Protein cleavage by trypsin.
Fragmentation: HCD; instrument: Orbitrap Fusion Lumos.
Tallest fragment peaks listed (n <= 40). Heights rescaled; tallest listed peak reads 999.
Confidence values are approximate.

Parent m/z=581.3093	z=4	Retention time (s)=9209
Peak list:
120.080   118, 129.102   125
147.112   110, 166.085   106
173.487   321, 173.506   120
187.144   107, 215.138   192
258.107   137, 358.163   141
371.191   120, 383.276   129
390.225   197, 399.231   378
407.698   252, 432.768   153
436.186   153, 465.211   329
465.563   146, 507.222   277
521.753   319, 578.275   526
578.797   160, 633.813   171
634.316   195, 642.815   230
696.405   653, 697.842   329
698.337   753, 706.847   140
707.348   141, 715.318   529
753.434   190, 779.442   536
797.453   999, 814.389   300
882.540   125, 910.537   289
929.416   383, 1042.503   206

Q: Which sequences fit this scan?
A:
  LRLPTDTLQELLDVHAAC(cam)EK - near certain, 99%

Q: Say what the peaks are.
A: 129.102 is y1-18, 147.112 is y1, 187.144 is int TL-28, 215.138 is int TL, 258.107 is int QE, 358.163 is y6^2+, 371.191 is int LQE, 383.276 is b3, 390.225 is b7-18^2+, 399.231 is b7^2+, 407.698 is y7^2+, 436.186 is y3, 465.211 is y8^2+, 507.222 is y4, 521.753 is y9^2+, 633.813 is y11-18^2+, 634.316 is y11-18^2+ 13C, 642.815 is y11^2+, 696.405 is b6, 697.842 is y12-18^2+, 698.337 is y12-17^2+, 706.847 is y12^2+, 707.348 is y12^2+ 13C, 715.318 is y6, 779.442 is b7-18, 797.453 is b7, 814.389 is y7, 882.540 is a8, 910.537 is b8, 929.416 is y8, 1042.503 is y9

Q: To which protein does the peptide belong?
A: Guanylate-binding protein 9 (Gbp9, Q8BTS3), residues 340 to 359.